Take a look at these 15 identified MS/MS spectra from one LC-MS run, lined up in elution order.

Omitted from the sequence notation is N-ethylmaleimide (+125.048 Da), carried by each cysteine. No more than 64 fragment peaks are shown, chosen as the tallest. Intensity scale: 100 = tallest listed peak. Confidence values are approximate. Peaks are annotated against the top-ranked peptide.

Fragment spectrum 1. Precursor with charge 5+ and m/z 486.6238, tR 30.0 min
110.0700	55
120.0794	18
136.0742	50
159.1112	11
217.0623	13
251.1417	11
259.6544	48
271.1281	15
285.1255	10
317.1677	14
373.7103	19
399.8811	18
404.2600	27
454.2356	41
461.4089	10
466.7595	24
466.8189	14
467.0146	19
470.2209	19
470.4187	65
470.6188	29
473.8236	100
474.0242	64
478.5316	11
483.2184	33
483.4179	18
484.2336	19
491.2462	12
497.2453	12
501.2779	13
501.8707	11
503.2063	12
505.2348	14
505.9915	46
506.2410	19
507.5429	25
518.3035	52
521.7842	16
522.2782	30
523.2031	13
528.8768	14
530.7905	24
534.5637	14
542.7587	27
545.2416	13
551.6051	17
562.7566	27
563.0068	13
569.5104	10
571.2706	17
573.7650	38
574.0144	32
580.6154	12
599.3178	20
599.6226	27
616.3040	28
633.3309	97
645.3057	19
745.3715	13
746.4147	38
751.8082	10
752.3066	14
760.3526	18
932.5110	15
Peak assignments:
110.0700  imm. H
120.0794  imm. F
136.0742  imm. Y
251.1417  y4-NH3++
259.6544  y4++
317.1677  y5++
373.7103  y6++
399.8811  y10+++
404.2600  y3
454.2356  y11+++
466.7595  y8++
473.8236  parent-CH4SO^5
474.0242  parent-CH4SO^5 isotope
483.2184  parent-NH3^5
483.4179  parent-NH3^5 isotope
497.2453  y12+++
501.2779  y4-NH3
518.3035  y4
521.7842  y9-H2O++
522.2782  y9-NH3++
528.8768  b13+++
530.7905  y9++
551.6051  y13+++
580.6154  y14+++
599.3178  y10++
599.6226  y15+++
616.3040  y5-NH3
633.3309  y5
645.3057  y16+++
745.3715  y12++
746.4147  y6
932.5110  y8
Candidate peptides: {"M(+15.99)NFSHGSYEYHQSVIDNTRK": "confident, 99%"}
Precursor mass error: -1.6 ppm | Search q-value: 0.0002 | Observed mass: 2428.083 Da

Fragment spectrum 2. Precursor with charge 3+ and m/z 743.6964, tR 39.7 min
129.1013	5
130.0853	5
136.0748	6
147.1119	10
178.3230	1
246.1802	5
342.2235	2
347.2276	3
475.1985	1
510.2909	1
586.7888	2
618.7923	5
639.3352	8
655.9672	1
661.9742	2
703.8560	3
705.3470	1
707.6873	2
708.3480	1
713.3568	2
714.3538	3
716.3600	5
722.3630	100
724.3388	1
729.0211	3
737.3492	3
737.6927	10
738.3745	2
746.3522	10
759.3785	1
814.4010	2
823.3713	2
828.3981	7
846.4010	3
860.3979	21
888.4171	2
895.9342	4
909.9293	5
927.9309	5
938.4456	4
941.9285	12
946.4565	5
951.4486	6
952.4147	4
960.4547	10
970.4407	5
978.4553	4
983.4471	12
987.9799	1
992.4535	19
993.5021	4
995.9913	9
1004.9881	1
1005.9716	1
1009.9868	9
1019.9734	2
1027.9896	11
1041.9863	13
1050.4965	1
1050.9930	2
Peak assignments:
129.1013  y1-H2O
130.0853  y1-NH3
136.0748  imm. Y
147.1119  y1
246.1802  y2
347.2276  y3
510.2909  y4
618.7923  b10++
639.3352  y11++
703.8560  y12++
722.3630  parent-CH4SO+++
737.3492  b13-H2O++
737.6927  parent-H2O+++
746.3522  b13++
759.3785  y13-H2O++
823.3713  b7
860.3979  b15++
888.4171  b8-CH4SO
941.9285  b16++
952.4147  b8
983.4471  b17-H2O++
992.4535  b17++
993.5021  y9
1027.9896  y18-H2O++
1041.9863  b18++
Candidate peptides: {"RGM(+15.99)VFSEEQRPGTPMYTVK": "fairly confident, 90%"}
Precursor mass error: -2.0 ppm | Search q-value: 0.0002 | Observed mass: 2228.067 Da

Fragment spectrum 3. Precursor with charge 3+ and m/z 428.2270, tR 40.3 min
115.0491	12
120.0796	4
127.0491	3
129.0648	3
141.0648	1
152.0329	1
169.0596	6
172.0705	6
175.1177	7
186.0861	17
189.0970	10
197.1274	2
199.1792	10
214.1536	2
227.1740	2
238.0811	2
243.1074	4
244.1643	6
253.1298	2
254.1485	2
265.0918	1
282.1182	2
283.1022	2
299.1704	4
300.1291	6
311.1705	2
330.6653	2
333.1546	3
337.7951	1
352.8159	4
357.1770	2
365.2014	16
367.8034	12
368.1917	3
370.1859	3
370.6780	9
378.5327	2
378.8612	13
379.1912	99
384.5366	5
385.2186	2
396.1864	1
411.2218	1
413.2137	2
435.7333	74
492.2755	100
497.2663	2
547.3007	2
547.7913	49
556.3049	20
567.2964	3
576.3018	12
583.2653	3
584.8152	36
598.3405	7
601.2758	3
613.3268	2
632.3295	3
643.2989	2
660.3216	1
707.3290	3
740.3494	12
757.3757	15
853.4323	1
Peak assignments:
115.0491  b2
172.0705  b3
175.1177  y1
186.0861  int. GQ
199.1792  int. II-CO
227.1740  int. II
243.1074  int. GGQ
282.1182  b4-H2O
283.1022  b4-NH3
299.1704  int. GQI
300.1291  b4
330.6653  y4++
370.1859  y5-H2O++
370.6780  y5-NH3++
379.1912  y5++
385.2186  a5
396.1864  b5-NH3
413.2137  b5
435.7333  y6++
492.2755  y7++
547.3007  y8-H2O++
547.7913  y8-NH3++
556.3049  y8++
576.3018  y9-NH3++
583.2653  int. PTCR
584.8152  y9++
613.3268  y10++
643.2989  y4-NH3
660.3216  y4
740.3494  y5-NH3
757.3757  y5
853.4323  y6-NH3
Candidate peptides: {"GGGQIIPTCRR": "confident, 99%"}
Precursor mass error: -1.6 ppm | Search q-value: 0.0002 | Observed mass: 1281.659 Da

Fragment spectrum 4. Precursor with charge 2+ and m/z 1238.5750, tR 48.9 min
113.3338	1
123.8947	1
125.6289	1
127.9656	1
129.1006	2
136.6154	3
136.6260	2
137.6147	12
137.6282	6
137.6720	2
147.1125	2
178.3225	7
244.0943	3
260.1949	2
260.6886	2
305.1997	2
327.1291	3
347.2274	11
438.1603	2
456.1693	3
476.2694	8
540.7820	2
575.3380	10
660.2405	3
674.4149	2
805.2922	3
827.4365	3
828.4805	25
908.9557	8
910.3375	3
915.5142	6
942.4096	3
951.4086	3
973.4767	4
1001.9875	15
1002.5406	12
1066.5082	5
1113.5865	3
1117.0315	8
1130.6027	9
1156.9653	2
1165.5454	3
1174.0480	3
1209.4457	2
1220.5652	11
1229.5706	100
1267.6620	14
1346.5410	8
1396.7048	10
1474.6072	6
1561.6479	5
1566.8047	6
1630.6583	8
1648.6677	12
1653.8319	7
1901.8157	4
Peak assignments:
129.1006  y1-H2O
147.1125  y1
244.0943  b2
260.1949  y2
327.1291  b3-H2O
347.2274  y3
456.1693  b4-H2O
476.2694  y4
575.3380  y5
660.2405  b6
674.4149  y6
805.2922  b7-H2O
828.4805  y8
908.9557  y17++
910.3375  b8
915.5142  y9
942.4096  b18-H2O++
951.4086  b18++
973.4767  y18++
1001.9875  y19++
1002.5406  y10
1066.5082  y20++
1113.5865  y11-NH3
1117.0315  y21++
1130.6027  y11
1174.0480  y22++
1229.5706  parent-H2O++
1267.6620  y12
1346.5410  b12
1396.7048  y13
1474.6072  b13
1561.6479  b14
1566.8047  y15
1630.6583  b15-H2O
1648.6677  b15
1653.8319  y16
1901.8157  b18
Candidate peptides: {"ENTEGEYSGLEHQSSPGVVESLK": "confident, 99%"}
Precursor mass error: -1.9 ppm | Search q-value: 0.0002 | Observed mass: 2475.135 Da

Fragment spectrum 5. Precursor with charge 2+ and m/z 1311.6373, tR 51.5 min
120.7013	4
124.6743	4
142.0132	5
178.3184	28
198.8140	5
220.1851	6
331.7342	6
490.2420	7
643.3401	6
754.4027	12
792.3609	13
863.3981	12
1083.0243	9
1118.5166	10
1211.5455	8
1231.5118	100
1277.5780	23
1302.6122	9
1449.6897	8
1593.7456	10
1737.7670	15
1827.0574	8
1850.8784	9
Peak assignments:
490.2420  y6
754.4027  b9-H2O
792.3609  y10
863.3981  y11
1083.0243  y28++
1118.5166  y29++
1277.5780  y17
1302.6122  parent-H2O++
1449.6897  y19
1593.7456  y21
1737.7670  y23
1850.8784  y24
Candidate peptides: {"TVSVAGGSILGSGSTAGGSGGVASGSAGGSGGR": "fairly confident, 90%"}
Precursor mass error: -1.5 ppm | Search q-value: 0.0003 | Protein: BY PROTMAP: gi|472586719|gb|EMS24238.1| regulatory subunit for Cdc7p protein kinase [Rhodosporidium toruloides NP11] gi|647398132|emb|CDR41759.1| RHTO0S06e05710g1_1 [Rhodosporidium toruloides] (FGENESH: predicted gene_3.411, A0A0K3C8N5) | Residues: 522-554 | Protein's organism: Rhodotorula toruloides | Observed mass: 2621.260 Da

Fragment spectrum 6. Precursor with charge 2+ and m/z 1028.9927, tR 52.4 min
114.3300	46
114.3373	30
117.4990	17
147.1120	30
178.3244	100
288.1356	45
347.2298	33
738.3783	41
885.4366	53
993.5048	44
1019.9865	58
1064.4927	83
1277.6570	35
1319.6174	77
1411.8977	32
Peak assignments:
147.1120  y1
288.1356  b3
347.2298  y3
738.3783  y6
885.4366  y15++
993.5048  y9
1019.9865  parent-H2O++
1064.4927  b9
1277.6570  y11
1319.6174  b12
Candidate peptides: {"GMVFSEEQRPGTPMYTVK": "fairly confident, 90%"}
Precursor mass error: -2.4 ppm | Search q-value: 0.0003 | Observed mass: 2055.971 Da

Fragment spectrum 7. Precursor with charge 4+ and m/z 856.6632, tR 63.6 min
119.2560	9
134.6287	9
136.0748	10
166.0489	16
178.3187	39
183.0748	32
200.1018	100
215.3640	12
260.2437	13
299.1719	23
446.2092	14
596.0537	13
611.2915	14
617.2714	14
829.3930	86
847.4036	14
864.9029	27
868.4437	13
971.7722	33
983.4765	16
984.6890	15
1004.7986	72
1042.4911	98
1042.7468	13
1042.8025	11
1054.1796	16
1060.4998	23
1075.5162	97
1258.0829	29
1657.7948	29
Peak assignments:
136.0748  imm. Y
183.0748  b2-NH3
200.1018  b2
299.1719  b3
446.2092  y3
617.2714  y9++
829.3930  y13++
864.9029  y14++
868.4437  y7
971.7722  y25+++
1004.7986  y26+++
1042.4911  y27+++
1060.4998  y18++
1075.5162  y28+++
1258.0829  y22++
1657.7948  y13
Candidate peptides: {"AQVIVM(+15.99)NHPGQIGNGYAPVLDCHTAHIACK": "fairly confident, 90%"}
Precursor mass error: -2.5 ppm | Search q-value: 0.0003 | Observed mass: 3422.624 Da

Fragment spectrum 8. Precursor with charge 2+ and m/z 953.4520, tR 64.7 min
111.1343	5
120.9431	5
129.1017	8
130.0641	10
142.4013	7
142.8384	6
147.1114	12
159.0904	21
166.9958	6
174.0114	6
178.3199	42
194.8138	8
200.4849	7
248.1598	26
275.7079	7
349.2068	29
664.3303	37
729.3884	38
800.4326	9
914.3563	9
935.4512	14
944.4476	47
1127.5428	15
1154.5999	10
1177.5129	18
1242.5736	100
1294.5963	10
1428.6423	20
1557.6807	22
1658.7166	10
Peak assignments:
129.1017  y1-H2O
147.1114  y1
159.0904  imm. W
248.1598  y2
349.2068  y3
664.3303  y5
729.3884  b7
800.4326  b8
944.4476  parent-H2O++
1127.5428  b10
1177.5129  y9
1242.5736  b11
1428.6423  b12
1557.6807  b13
1658.7166  b14
Candidate peptides: {"RGVSITDACVDWETTK": "confident, 99%"}
Precursor mass error: -2.3 ppm | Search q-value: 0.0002 | Observed mass: 1904.889 Da

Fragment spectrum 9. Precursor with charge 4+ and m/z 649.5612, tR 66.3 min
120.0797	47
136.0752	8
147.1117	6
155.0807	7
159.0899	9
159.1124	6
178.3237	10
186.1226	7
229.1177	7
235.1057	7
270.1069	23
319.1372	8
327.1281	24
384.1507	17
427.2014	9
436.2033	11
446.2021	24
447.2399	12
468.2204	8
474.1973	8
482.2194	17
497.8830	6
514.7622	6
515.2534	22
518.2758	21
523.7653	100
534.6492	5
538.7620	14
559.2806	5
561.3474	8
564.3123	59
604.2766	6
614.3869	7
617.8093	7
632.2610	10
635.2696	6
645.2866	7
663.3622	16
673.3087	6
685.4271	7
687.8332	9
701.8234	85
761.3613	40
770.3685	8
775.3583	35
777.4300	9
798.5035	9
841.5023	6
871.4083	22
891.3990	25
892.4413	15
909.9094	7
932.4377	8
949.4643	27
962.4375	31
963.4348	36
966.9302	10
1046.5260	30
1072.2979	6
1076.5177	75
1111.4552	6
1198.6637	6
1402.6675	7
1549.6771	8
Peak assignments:
120.0797  imm. F
147.1117  y1
155.0807  int. PG
159.1124  a2
229.1177  int. VE
270.1069  int. PDG
319.1372  int. GFN
327.1281  int. PDGG
384.1507  int. PGDN
468.2204  b13+++
474.1973  int. PDGGF
482.2194  b8++
514.7622  y10-H2O++
515.2534  y10-NH3++
523.7653  y10++
538.7620  b9++
564.3123  y5
673.3087  b12++
701.8234  b13++
775.3583  b14++
777.4300  y7
909.9094  b17++
932.4377  y9-NH3
949.4643  y9
963.4348  b8
966.9302  b18++
1046.5260  y10
1076.5177  b9
Candidate peptides: {"SVEMHHEILPDGGFPGDNVGFNVK": "fairly confident, 90%"}
Precursor mass error: -2.6 ppm | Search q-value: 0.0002 | Protein: Elongation factor 1-alpha (TEF, O59949) | Residues: 289-312 | Protein's organism: Yarrowia lipolytica | Observed mass: 2594.216 Da

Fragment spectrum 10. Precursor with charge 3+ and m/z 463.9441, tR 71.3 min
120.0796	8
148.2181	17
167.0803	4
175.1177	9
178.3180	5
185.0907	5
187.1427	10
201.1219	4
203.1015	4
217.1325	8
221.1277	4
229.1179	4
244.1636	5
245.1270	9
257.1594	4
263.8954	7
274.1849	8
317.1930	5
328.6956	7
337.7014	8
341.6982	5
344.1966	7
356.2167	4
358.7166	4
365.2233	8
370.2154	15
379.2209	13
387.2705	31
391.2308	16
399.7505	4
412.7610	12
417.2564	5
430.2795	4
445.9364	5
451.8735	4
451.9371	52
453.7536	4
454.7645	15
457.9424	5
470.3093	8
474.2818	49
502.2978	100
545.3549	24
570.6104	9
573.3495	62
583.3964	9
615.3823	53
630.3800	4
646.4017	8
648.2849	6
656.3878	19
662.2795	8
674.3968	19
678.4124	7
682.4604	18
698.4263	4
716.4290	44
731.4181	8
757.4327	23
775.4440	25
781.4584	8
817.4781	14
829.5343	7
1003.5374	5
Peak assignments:
120.0796  imm. F
175.1177  y1
185.0907  int. TT-H2O
201.1219  int. VT
203.1015  int. TT
229.1179  int. LD
257.1594  y2-NH3
274.1849  y2
328.6956  b6-H2O++
337.7014  b6++
358.7166  y6++
379.2209  b7-H2O++
387.2705  y3
417.2564  b3
457.9424  parent-H2O+++
474.2818  b4
502.2978  y4
545.3549  a5
573.3495  b5
615.3823  y5
646.4017  a6
656.3878  b6-H2O
674.3968  b6
698.4263  y6-H2O
716.4290  y6
757.4327  b7-H2O
775.4440  b7
817.4781  y7
Candidate peptides: {"RLFGVTTLDIVR": "confident, 99%"}
Precursor mass error: -2.5 ppm | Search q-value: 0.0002 | Observed mass: 1388.810 Da

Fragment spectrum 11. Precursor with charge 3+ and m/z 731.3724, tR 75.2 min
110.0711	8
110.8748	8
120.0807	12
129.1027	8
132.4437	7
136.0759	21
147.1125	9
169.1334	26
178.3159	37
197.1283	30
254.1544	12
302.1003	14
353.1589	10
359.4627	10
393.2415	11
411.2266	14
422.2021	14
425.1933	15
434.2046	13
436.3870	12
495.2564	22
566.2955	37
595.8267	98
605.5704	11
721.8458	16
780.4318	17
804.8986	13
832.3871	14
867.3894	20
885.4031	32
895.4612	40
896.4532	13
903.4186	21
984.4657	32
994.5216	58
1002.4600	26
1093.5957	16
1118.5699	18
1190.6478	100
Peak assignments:
129.1027  y1-H2O
136.0759  imm. Y
147.1125  y1
169.1334  int. VP-CO
197.1283  int. VP
411.2266  int. PVVD
495.2564  y5
566.2955  y6
595.8267  y12++
780.4318  y8
885.4031  b9-H2O
895.4612  y9
903.4186  b9
984.4657  b10-H2O
994.5216  y10
1002.4600  b10
1093.5957  y11
1190.6478  y12
Candidate peptides: {"EGLNAESTTVPVVDTLAAGYGK": "fairly confident, 90%"}
Precursor mass error: -2.5 ppm | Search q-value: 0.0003 | Observed mass: 2191.095 Da

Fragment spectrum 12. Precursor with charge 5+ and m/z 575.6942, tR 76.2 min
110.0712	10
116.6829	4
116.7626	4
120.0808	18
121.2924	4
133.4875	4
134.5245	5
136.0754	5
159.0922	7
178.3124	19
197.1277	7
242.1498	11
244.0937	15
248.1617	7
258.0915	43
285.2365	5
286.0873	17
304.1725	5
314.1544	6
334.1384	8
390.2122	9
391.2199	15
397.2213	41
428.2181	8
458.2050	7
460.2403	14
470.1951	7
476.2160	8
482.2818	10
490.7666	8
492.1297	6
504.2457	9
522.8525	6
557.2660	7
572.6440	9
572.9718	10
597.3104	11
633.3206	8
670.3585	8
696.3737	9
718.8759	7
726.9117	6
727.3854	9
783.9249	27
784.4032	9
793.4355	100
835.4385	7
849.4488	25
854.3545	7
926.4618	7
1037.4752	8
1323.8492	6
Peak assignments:
110.0712  imm. H
197.1277  int. VP
242.1498  int. IQ
258.0915  a2
286.0873  b2
397.2213  y7++
482.2818  y4
572.6440  y15+++
597.3104  y5
696.3737  y6
793.4355  y7
849.4488  y15-H2O++
926.4618  b16++
Candidate peptides: {"GCIQLGHIPDIHNTINMVPVDHVAR": "fairly confident, 90%"}
Precursor mass error: -2.9 ppm | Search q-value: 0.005 | Observed mass: 2873.435 Da

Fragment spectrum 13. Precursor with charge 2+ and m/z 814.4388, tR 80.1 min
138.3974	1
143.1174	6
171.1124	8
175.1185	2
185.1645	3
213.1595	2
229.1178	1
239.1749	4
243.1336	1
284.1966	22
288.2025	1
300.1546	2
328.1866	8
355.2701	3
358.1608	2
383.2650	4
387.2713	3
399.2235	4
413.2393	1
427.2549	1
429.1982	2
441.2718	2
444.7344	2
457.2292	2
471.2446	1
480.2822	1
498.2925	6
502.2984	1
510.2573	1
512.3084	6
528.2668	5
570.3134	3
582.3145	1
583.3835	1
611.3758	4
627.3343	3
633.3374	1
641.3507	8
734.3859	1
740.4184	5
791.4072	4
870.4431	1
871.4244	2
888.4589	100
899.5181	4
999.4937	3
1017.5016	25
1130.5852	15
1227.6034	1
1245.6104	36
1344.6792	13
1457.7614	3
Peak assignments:
143.1174  a2
171.1124  b2
175.1185  y1
185.1645  int. VL-CO
213.1595  int. VL
229.1178  int. DL
243.1336  int. LE
284.1966  b3
288.2025  y2
328.1866  int. LVD
355.2701  a4
358.1608  int. DLE
383.2650  b4
387.2713  y3
427.2549  int. VLVD
441.2718  int. LVDL
444.7344  y8++
457.2292  int. VDLE
480.2822  b5-H2O
498.2925  b5
502.2984  y4
583.3835  a6
611.3758  b6
633.3374  y5
734.3859  y6
740.4184  b7
791.4072  y7
870.4431  y8-H2O
888.4589  y8
999.4937  y9-H2O
1017.5016  y9
1130.5852  y10
1227.6034  y11-H2O
1245.6104  y11
1344.6792  y12
1457.7614  y13
Candidate peptides: {"AVLVDLEPGTMDVIR": "confident, 99%"}
Precursor mass error: -1.3 ppm | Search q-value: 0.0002 | Observed mass: 1626.863 Da

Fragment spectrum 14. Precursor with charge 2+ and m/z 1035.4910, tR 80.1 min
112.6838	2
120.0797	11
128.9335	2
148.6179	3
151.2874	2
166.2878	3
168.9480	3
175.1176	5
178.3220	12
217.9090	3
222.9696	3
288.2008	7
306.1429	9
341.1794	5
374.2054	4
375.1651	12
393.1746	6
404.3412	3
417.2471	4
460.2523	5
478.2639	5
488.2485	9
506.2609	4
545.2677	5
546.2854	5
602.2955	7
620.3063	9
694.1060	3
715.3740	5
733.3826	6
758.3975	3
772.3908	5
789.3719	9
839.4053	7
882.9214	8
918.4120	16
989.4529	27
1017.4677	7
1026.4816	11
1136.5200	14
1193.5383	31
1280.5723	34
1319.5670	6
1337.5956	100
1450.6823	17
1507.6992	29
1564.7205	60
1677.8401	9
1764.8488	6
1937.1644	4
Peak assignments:
120.0797  imm. F
175.1176  y1
288.2008  y2
306.1429  b3
375.1651  b4-H2O
393.1746  b4
417.2471  y3
478.2639  a5
488.2485  b5-H2O
506.2609  b5
545.2677  b6-H2O
546.2854  y4
602.2955  b7-H2O
620.3063  b7
715.3740  b8-H2O
733.3826  b8
772.3908  b9-H2O
789.3719  y6
839.4053  y16++
882.9214  y17++
918.4120  y7
989.4529  y8
1026.4816  parent-H2O++
1136.5200  y9
1193.5383  y10
1280.5723  y11
1319.5670  y12-H2O
1337.5956  y12
1450.6823  y13
1507.6992  y14
1564.7205  y15
1764.8488  y17
Candidate peptides: {"SAFSLGGLGSGFAENEEELR": "confident, 99%"}
Precursor mass error: -1.3 ppm | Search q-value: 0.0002 | Observed mass: 2068.967 Da

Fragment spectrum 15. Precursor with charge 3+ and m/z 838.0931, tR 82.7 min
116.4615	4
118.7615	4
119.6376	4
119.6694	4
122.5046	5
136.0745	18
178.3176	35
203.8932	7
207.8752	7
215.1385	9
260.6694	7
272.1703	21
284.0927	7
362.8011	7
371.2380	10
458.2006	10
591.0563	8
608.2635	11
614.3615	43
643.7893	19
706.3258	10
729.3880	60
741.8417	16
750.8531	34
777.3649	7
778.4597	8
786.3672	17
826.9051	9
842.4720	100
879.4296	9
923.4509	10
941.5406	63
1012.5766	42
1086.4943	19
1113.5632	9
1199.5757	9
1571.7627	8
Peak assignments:
136.0745  imm. Y
215.1385  b2
272.1703  y2
371.2380  y3
614.3615  y6
706.3258  b13-H2O++
729.3880  y7
741.8417  b14-H2O++
750.8531  b14++
777.3649  b15-H2O++
786.3672  b15++
826.9051  b16-H2O++
842.4720  y8
941.5406  y9
1012.5766  y10
1113.5632  b10
Candidate peptides: {"LTPEHTISAYSDNAAVIDGSVVPR": "fairly confident, 90%"}
Precursor mass error: -1.2 ppm | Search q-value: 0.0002 | Observed mass: 2511.257 Da

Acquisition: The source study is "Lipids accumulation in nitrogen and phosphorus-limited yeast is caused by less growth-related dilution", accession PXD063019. The study covers Yarrowia lipolytica and Rhodotorula toruloides. The sample: strain: IFO0880; material: cells; method: label-free data-dependent acquisition, Orbitrap Fusion Lumos. The proteins were cleaved with trypsin. Fragmentation type: HCD.